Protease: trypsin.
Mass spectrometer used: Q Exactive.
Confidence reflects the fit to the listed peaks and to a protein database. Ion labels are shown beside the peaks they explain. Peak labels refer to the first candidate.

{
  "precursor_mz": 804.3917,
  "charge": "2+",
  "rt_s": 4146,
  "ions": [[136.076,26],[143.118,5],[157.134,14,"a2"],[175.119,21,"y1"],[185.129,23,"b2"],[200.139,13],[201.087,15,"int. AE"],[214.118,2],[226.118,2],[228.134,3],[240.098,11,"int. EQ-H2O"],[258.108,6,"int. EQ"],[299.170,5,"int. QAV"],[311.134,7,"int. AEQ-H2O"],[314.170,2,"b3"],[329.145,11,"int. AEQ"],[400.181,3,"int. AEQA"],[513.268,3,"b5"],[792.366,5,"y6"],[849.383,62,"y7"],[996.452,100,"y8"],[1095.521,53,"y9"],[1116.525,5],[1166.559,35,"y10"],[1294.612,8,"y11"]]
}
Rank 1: LAEQAVFGSWNTER - confident, 99%
Chemical formula: C71H106N20O23
Precursor error: -3.2 ppm
Backbone bonds with an ion: 8 of 13
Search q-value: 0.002